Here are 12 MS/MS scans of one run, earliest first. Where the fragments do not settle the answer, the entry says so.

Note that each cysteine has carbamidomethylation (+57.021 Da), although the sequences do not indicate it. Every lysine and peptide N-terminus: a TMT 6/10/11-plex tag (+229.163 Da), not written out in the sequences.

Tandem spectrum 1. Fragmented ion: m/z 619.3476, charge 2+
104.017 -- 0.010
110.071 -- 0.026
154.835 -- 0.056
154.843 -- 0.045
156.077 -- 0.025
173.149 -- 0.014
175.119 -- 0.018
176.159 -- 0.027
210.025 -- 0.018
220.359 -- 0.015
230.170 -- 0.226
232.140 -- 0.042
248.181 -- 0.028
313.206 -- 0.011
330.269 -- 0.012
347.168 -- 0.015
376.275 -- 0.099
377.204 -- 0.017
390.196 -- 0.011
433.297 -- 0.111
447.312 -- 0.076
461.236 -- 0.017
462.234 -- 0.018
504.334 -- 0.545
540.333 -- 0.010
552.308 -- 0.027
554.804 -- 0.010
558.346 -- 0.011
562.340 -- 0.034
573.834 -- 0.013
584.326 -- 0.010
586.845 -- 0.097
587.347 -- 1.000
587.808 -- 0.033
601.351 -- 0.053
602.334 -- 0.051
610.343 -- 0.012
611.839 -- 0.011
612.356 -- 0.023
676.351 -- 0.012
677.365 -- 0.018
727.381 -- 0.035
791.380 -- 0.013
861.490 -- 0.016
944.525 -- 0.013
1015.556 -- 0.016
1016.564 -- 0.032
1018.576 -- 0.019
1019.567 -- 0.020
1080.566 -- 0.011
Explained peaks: y1+ +K 376.275, y2+ +A 447.312, y3+ +D 562.340, y4+ +D 677.365, y6+ +AL 861.490, b1+ +M(ox) 377.204, b4+ +ALD 676.351, b5+ +D 791.380, b4-CH4SO+ 612.356, b5-CH4SO+ 727.381, p-CH4SO++ 587.347, p-H2O++ 610.343, whole tag 230.170
Candidate: M(ox)ALDDAK, probability 80%
Neutral mass: 1236.681 Da

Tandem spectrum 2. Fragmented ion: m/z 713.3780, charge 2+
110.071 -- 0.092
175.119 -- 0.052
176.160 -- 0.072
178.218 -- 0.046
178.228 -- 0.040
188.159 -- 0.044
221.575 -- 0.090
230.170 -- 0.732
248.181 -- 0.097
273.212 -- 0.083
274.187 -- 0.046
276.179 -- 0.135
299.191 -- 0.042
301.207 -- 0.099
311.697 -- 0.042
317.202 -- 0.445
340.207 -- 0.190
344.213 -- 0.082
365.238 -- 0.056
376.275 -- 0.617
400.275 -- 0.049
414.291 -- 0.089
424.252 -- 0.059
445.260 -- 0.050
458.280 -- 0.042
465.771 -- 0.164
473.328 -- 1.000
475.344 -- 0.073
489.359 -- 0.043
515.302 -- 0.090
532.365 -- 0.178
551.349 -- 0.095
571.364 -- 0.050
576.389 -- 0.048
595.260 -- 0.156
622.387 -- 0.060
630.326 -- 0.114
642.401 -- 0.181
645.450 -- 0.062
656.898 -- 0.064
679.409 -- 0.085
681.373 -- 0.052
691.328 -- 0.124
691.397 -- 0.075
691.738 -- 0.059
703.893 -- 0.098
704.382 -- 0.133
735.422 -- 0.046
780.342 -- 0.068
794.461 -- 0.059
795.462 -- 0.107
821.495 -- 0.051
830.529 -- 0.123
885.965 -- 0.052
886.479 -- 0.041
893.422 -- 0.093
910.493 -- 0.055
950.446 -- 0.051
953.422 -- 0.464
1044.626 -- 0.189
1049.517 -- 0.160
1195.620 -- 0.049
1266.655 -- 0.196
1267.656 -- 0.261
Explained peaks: y1+ +K 376.275, y2+ +P 473.328, y4+ +FD 735.422, b1+ +N 344.213, b2+ +T 445.260, b4+ +MD 691.328, b6+ +FD 953.422, whole tag 230.170
Candidate: NTMDFDPK, probability 98%
Backbone bonds with an ion: 5 of 7
Neutral mass: 1424.741 Da

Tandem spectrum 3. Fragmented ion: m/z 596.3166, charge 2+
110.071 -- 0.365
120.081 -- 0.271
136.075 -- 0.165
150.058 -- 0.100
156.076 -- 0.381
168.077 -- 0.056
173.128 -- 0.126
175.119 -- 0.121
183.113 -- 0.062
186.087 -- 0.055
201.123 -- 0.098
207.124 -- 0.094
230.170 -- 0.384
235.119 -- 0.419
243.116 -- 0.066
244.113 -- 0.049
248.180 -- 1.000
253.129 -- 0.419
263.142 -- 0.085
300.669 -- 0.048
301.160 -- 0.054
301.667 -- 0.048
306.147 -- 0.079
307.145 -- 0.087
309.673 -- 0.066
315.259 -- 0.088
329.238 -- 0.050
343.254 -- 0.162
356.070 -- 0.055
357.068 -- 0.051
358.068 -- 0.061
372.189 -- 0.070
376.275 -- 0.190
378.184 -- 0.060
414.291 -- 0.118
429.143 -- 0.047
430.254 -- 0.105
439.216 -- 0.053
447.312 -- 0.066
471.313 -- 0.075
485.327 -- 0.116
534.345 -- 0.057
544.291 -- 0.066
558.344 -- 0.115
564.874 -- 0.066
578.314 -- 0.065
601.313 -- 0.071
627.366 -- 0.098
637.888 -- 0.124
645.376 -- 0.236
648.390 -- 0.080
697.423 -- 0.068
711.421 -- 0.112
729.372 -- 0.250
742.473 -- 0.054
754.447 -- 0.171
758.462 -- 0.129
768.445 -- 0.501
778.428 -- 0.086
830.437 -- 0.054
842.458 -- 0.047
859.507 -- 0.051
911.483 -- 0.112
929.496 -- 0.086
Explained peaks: y1+ +M 150.058, y2+ +L 263.142, b3+ +AEN 544.291, b4+ +G 601.313, b5+ +Q 729.372, b6+ +L 842.458, b7-H2O+ 911.483, whole tag 230.170
Candidate: AENGQLSLM, probability 90%
Backbone bonds with an ion: 6 of 8
Neutral mass: 1190.619 Da

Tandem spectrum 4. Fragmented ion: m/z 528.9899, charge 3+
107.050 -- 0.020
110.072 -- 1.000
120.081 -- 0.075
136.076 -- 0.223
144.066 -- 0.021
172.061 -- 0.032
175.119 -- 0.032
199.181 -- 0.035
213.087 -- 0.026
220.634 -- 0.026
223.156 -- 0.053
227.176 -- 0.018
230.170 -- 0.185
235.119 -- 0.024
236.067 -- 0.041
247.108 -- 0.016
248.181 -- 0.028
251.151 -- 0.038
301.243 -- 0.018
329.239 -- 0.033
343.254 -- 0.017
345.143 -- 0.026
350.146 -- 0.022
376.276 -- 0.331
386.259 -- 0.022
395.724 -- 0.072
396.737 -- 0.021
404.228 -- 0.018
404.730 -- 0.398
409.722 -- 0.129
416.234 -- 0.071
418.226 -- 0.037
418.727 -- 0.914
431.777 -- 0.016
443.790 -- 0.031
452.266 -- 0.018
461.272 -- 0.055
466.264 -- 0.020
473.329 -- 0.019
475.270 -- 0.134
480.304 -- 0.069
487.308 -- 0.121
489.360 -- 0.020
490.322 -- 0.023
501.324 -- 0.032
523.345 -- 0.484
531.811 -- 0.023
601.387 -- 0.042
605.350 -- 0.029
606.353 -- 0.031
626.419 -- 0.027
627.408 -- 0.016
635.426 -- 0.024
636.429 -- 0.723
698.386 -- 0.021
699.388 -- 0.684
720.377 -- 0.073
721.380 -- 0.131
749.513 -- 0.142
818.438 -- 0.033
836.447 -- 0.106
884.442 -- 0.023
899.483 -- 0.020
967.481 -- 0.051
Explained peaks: y1+ +K 376.276, y2+ +F 523.345, y3+ +L 636.429, y4+ +I 749.513, y5++ +H 443.790, b1+ +V 329.239, b2+ +G 386.259, b3+ +T 487.308, b5+ +PD 699.388, b6+ +H 836.447, b6++ 418.727, b7++ +I 475.270, b8++ +L 531.811, b9++ +F 605.350, b6-H2O+ 818.438, b6-H2O++ 409.722, b7-H2O++ 466.264, a1+ 301.243, int IL-CO 199.181, int PD 213.087, int HI-CO 223.156, int IL 227.176, int HI 251.151, int PDH 350.146, imm H 110.072, imm F 120.081, whole tag 230.170
Candidate: VGTPDHILFK, probability 99%
Backbone bonds with an ion: 8 of 9
Neutral mass: 1583.948 Da

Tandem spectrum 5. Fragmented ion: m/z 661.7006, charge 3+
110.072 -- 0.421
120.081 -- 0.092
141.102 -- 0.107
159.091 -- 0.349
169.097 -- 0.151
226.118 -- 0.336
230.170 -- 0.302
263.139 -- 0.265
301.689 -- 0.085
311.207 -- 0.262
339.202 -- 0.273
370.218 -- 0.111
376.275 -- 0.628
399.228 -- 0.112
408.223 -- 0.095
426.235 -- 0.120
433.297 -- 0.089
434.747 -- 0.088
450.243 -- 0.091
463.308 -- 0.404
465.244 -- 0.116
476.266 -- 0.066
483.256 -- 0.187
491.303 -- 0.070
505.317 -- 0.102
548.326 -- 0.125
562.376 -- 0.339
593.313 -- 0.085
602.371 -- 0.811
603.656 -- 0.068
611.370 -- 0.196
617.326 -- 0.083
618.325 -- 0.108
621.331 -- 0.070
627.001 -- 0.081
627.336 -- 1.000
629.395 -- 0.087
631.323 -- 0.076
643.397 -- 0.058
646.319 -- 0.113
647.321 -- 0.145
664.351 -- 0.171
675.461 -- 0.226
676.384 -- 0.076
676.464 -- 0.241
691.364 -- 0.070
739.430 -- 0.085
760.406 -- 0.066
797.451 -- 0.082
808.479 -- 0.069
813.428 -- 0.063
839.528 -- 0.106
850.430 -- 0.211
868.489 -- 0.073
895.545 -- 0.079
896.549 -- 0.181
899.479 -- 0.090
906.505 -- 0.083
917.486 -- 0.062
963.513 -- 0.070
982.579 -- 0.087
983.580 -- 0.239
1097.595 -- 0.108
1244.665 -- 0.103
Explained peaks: y1+ +K 376.275, y2+ +E 505.317, y3+ +P 602.371, y3++ 301.689, y4+ +H 739.430, y4++ 370.218, b5+ 611.370, b6+ +W 797.451, b7+ +A 868.489, b9+ +TQ 1097.595, b10+ +F 1244.665, b11++ +H 691.364, y5-H2O++ 434.747, imm H 110.072, imm F 120.081, imm W 159.091, whole tag 230.170
Candidate: GGPGLWATQFHPEK, probability 99%
Backbone bonds with an ion: 8 of 13
Neutral mass: 1982.080 Da

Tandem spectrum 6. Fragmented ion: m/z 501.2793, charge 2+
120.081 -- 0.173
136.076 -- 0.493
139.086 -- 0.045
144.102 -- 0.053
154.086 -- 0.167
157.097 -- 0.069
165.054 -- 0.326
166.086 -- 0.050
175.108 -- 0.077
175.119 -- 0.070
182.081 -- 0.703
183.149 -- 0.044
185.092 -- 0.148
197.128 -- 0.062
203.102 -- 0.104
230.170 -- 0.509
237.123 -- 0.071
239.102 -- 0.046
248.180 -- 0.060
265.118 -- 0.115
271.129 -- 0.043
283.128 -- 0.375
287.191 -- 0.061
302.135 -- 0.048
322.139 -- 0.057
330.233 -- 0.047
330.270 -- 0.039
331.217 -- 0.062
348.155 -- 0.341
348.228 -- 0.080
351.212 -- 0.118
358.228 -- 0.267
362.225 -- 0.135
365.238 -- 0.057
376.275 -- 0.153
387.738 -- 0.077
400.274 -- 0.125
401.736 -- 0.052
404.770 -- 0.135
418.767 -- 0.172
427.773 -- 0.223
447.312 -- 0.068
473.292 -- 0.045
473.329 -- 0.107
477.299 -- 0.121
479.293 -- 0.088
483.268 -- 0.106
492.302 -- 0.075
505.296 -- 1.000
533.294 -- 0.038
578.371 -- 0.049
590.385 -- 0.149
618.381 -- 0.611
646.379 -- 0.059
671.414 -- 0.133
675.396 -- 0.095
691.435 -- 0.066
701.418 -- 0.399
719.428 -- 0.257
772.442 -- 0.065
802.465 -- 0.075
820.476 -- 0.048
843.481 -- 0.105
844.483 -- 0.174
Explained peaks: y1+ +Y 182.081, y2+ +T 283.128, b1+ +G 287.191, b2+ +A 358.228, b3+ +F 505.296, b4+ +L 618.381, b5+ +T 719.428, b6+ +T 820.476, y2-H2O+ 265.118, b5-H2O+ 701.418, b6-H2O+ 802.465, a2+ 330.233, a3+ 477.299, a4+ 590.385, a5+ 691.435, int TT-CO 175.108, int TT-H2O 185.092, int TT 203.102, imm F 120.081, imm Y 136.076, whole tag 230.170
Candidate: GAFLTTY, probability 99%
Backbone bonds with an ion: 6 of 6
Neutral mass: 1000.544 Da

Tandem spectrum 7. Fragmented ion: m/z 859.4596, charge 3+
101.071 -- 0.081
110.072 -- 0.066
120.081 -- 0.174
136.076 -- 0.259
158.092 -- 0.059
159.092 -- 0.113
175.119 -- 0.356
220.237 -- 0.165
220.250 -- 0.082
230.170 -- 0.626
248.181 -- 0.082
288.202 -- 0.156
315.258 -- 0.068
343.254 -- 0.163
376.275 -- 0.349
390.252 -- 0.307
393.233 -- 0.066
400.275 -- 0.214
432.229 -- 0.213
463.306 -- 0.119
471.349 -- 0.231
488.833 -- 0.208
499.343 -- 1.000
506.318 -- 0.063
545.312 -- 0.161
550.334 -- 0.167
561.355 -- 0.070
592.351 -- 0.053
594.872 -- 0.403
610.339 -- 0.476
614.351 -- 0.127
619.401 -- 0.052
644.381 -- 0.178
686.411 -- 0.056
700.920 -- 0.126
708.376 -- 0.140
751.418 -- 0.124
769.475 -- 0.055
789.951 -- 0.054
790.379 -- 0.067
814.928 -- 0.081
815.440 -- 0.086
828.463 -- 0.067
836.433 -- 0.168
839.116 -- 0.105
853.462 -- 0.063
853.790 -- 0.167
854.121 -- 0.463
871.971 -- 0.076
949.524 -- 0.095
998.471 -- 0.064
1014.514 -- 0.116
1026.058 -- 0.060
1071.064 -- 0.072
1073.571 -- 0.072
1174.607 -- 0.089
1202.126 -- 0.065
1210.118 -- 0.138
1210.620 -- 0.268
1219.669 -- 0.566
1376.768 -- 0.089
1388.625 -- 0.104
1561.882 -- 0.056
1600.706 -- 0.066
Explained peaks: y1+ +R 175.119, y9+ 998.471, y12+ +NFE 1388.625, y14+ +PD 1600.706, b1+ +Y 393.233, b2+ +L 506.318, b3+ +L 619.401, b4++ +K 488.833, b6++ +PD 594.872, b9++ +NFE 789.951, b15++ 1071.064, y1-NH3+ 158.092, b9-NH3+ 1561.882, p-H2O+++ 853.462, p-NH3+++ 853.790, imm F 120.081, imm Y 136.076, whole tag 230.170, p-NH3+++ iso1 854.121
Candidate: YLLKPDNFESAAGFEFNR, probability 75%
Neutral mass: 2575.357 Da

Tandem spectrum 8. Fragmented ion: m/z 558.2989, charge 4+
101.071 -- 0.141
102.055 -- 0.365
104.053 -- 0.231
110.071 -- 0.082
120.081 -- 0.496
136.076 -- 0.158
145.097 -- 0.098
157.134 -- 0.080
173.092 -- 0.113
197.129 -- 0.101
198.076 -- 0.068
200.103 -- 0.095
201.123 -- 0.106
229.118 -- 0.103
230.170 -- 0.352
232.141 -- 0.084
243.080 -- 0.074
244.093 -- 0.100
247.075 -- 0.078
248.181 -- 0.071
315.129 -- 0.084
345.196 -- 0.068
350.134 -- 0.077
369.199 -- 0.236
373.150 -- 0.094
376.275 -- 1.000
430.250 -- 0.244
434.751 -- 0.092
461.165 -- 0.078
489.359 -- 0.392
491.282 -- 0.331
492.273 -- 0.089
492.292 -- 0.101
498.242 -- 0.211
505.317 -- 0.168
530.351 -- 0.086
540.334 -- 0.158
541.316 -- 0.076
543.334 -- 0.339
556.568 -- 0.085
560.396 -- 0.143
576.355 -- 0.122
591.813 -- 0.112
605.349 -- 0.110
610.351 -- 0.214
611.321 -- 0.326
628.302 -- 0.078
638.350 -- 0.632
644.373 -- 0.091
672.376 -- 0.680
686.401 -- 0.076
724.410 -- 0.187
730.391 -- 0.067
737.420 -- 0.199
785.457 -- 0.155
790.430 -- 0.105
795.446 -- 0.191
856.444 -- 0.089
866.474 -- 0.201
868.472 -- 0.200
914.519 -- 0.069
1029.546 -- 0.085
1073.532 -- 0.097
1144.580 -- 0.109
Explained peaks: y2+ +GR 232.141, y3+ +H 369.199, y4+ +E 498.242, y5+ +L 611.321, y6+ +I 724.410, y7+ +A 795.446, y9+ +YA 1029.546, y10+ +D 1144.580, b2+ +EA 430.250, b3+ +L 543.334, b4+ +E 672.376, b5+ +L 785.457, y11-NH3++ 628.302, int AQD 315.129, int DYA 350.134, imm Q 101.071, imm E 102.055, imm H 110.071, imm Y 136.076, whole tag 230.170
Candidate: EALELTAQDYAAILEHGR selected as M+1, probability 99%
Backbone bonds with an ion: 12 of 17
Neutral mass: 2229.166 Da (M+1 peak)

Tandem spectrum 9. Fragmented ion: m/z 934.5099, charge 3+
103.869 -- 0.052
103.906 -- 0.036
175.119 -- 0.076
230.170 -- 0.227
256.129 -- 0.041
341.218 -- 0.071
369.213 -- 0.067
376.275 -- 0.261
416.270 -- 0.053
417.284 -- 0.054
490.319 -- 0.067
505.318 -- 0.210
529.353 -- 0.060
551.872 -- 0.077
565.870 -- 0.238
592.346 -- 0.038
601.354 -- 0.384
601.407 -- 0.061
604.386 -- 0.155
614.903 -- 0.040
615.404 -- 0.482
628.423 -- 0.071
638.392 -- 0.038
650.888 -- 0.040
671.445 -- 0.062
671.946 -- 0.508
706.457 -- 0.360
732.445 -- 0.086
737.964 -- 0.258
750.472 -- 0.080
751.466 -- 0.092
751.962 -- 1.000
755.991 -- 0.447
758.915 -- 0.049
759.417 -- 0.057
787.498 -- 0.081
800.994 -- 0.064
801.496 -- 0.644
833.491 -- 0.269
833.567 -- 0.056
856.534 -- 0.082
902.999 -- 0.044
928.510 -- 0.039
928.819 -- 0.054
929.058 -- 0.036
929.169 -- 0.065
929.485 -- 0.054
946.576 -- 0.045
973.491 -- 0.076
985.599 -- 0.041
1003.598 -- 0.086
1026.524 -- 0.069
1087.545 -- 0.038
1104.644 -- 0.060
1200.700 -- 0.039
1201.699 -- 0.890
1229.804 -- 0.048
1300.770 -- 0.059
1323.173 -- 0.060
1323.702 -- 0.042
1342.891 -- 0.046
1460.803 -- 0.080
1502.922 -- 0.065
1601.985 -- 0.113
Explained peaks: y1+ +K 376.275, y2+ +N 490.319, y4+ +LF 750.472, y16++ 973.491, y18++ +LD 1087.545, b2+ +SV 416.270, b3+ +L 529.353, b4+ +V 628.423, b6+ +LD 856.534, p-H2O+++ 928.510, whole tag 230.170
Candidate: SVLVLDSTTGQNALSQADLFNK with a sodium ion in place of a proton (+21.982 Da) (unlocalised), probability 35%
Neutral mass: 2800.508 Da

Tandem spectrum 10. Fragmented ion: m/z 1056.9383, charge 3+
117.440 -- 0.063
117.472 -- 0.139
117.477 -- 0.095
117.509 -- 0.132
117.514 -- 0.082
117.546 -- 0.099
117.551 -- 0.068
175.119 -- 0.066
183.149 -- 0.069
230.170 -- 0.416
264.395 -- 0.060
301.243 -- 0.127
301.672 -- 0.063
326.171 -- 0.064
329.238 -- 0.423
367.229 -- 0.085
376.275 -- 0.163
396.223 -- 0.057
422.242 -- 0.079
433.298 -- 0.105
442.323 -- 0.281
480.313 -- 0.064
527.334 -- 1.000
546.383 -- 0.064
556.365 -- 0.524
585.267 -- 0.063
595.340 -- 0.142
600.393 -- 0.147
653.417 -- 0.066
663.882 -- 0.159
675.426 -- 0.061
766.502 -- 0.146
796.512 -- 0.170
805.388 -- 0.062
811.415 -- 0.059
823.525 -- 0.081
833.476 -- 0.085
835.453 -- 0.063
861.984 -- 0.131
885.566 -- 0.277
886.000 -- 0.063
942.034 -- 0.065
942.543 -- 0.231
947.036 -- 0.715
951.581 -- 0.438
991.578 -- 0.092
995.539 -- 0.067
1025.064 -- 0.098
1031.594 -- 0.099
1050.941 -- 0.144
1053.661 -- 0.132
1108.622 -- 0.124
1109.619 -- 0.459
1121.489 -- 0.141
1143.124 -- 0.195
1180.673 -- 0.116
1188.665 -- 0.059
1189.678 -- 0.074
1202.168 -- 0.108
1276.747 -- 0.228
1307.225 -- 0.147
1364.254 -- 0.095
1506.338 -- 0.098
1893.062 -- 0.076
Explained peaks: y1+ +K 376.275, y3+ +E(-h2o)L 600.393, y5+ +PV 796.512, y7+ +TR 1053.661, y7++ 527.334, y10++ +ASD 663.882, y13++ +PIE 833.476, y14++ +G 861.984, y16+ +GL 1893.062, y16++ 947.036, y19++ +PID 1109.619, y21++ +GQ 1202.168, y23++ +PL 1307.225, y24++ +N 1364.254, b1+ +V 329.238, b2+ +I 442.323, b3+ +N 556.365, b4+ +P 653.417, b5+ +L 766.502, b6+ +G 823.525, b7+ +Q 951.581, b10+ +PID 1276.747, y17-H2O++ 995.539, a1+ 301.243, p-H2O+++ 1050.941, int PID 326.171, int PLGQ 396.223, whole tag 230.170
Candidate: VINPLGQPIDGLGPIEASDTRPVE(-h2o)LK, probability 85%
Backbone bonds with an ion: 15 of 25
Neutral mass: 3167.793 Da

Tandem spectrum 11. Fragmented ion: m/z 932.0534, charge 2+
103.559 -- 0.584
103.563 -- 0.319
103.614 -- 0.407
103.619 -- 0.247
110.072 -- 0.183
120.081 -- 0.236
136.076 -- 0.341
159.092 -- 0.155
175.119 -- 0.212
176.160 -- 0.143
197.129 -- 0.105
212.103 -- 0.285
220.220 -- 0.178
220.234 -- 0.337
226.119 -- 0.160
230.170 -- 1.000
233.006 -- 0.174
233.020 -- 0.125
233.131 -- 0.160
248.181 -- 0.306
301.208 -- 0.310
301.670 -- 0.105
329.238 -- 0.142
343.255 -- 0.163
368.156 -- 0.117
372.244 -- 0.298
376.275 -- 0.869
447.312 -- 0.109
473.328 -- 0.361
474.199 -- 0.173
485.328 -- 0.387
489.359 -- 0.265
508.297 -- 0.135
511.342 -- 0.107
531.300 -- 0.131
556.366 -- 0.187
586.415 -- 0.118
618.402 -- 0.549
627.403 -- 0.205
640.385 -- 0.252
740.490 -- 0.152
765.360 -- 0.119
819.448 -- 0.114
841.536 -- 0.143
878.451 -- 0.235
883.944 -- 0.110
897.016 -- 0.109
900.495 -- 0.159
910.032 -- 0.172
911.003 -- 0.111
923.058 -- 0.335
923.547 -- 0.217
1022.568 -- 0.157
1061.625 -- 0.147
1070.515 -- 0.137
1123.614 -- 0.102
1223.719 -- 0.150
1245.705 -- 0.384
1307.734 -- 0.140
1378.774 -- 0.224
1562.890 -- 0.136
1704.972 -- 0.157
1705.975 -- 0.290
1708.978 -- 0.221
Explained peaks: y1+ +K 376.275, y2+ +L 489.359, y3+ +E 618.402, y7+ 1022.568, y8+ +T 1123.614, y10+ +AL 1307.734, y11+ +A 1378.774, y13+ +AI 1562.890, b1+ +A 301.208, b2+ +A 372.244, b3+ +I 485.328, b4+ +A 556.366, b5+ +A 627.403, b6+ +L 740.490, b7+ +T 841.536, b11+ 1245.705, p-NH3++ 923.547, whole tag 230.170
Candidate: AAIAALTGPLDELK + a sodium ion in place of a proton (+21.982 Da) (site open), probability 90%
Neutral mass: 1862.092 Da

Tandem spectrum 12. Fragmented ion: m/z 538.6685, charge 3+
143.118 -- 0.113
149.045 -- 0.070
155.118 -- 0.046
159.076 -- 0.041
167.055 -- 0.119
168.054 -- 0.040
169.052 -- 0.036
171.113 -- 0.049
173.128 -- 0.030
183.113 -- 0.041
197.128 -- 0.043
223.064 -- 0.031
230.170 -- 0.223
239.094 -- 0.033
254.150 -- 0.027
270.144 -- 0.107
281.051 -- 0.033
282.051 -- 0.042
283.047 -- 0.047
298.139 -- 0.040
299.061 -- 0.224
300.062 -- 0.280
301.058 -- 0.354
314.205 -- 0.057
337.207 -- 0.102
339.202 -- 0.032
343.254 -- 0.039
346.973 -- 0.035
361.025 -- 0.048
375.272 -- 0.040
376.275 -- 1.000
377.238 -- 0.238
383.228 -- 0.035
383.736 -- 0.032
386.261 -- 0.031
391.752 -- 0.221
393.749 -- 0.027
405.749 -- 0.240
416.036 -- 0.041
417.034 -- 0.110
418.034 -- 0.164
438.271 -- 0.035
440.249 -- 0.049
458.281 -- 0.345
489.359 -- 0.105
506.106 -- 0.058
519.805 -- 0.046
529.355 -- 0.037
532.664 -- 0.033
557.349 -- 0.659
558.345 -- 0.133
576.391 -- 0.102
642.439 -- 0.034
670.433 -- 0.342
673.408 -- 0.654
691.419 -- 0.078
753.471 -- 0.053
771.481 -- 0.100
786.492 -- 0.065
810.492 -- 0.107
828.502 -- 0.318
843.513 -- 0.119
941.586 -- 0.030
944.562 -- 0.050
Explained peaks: y1+ +K 376.275, y2+ +I 489.359, y3+ +S 576.391, y4+ +D(-h2o) 673.408, y4++ 337.207, y5+ +L 786.492, y5++ 393.749, y6+ +G 843.513, y7+ +T 944.562, b1+ +L 343.254, b2+ +D 458.281, b3+ +V 557.349, b4+ +L 670.433, b5+ +T 771.481, b6+ +G 828.502, b7+ +L 941.586, b5-H2O+ 753.471, b6-H2O+ 810.492, a3+ 529.355, a4+ 642.439, p-H2O+++ 532.664, int GL-CO 143.118, int TG 159.076, int GL 171.113, int LD(-h2o)S 298.139, int VLT 314.205, whole tag 230.170
Candidate: LDVLTGLD(-h2o)SIK, probability 90%
Backbone bonds with an ion: 10 of 10
Neutral mass: 1612.984 Da

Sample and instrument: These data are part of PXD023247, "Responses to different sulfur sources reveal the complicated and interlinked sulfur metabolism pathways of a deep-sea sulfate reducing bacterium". Taxonomy: Oceanidesulfovibrio marinus. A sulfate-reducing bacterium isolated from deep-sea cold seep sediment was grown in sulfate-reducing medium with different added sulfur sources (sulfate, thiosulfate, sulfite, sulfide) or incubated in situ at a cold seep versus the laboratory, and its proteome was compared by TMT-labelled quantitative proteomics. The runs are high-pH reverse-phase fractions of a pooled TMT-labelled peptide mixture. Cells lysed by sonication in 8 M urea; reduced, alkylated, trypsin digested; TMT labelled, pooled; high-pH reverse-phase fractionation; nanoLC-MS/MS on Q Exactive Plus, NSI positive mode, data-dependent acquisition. The protein sample was treated with trypsin for digestion. Mass spectrometer: Q Exactive Plus. Fragmentation method: HCD.